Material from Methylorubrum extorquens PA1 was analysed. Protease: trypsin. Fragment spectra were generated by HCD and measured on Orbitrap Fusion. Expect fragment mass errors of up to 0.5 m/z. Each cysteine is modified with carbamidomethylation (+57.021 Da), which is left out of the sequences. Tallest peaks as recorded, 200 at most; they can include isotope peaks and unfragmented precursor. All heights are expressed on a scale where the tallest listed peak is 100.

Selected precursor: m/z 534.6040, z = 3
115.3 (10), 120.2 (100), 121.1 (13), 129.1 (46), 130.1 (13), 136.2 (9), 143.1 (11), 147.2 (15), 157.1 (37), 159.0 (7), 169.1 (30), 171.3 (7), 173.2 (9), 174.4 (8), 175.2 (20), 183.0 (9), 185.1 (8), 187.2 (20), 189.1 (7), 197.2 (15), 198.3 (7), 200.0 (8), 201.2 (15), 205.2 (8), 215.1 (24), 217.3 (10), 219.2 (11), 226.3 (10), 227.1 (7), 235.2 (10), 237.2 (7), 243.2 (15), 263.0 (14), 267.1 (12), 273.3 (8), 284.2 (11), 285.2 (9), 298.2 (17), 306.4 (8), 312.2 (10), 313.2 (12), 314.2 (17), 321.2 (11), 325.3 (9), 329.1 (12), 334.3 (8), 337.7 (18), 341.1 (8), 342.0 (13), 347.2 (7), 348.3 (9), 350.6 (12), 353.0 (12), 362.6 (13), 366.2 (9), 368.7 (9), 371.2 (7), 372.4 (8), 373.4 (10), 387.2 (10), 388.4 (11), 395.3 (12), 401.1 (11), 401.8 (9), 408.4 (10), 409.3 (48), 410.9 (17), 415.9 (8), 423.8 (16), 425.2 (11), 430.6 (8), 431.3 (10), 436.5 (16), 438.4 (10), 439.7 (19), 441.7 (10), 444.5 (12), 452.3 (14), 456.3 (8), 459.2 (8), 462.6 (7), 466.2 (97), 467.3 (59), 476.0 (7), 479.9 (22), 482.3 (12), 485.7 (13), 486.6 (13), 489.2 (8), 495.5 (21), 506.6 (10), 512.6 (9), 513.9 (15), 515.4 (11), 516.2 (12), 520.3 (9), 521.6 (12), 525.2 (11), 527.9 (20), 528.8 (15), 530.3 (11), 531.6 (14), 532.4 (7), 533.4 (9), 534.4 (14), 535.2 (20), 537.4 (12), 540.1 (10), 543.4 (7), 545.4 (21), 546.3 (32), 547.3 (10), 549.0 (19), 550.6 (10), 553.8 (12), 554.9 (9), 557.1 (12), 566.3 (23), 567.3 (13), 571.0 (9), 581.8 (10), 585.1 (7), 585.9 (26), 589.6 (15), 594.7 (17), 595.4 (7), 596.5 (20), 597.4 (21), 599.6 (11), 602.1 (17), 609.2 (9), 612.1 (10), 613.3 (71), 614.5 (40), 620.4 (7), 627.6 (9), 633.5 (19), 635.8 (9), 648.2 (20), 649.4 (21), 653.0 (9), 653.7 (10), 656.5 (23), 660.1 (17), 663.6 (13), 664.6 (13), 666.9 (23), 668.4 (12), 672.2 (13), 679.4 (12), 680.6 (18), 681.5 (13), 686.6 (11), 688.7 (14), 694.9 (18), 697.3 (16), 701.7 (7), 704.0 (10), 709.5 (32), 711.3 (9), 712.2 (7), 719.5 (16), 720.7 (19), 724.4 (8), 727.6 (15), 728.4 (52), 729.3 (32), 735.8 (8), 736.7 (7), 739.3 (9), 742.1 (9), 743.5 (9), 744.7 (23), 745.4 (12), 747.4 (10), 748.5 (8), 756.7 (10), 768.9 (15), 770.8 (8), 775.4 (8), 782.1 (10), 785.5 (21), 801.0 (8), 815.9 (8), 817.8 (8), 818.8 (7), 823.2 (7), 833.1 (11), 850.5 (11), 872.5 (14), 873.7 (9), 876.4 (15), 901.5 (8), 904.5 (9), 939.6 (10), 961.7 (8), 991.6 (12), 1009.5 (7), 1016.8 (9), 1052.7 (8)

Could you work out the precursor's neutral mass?
(m/z − 1.00728) × 3 = 1600.790 Da.

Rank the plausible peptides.
LEKEGVAFDFGAYR 99%

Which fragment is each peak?
120.2 imm. F, 136.2 imm. Y, 157.1 y1-H2O, 175.2 y1, 243.2 b2, 371.2 b3, 409.3 y3, 466.2 y4, 482.3 b4-H2O, 495.5 b9++, 595.4 y5-H2O, 597.4 b11++, 613.3 y5, 656.5 b6, 680.6 y12++, 728.4 y6, 729.3 y6 13C

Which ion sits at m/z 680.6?
The identity of the m/z 680.6 peak is y12++: the last 12 residues (KEGVAFDFGAYR), charge 2+.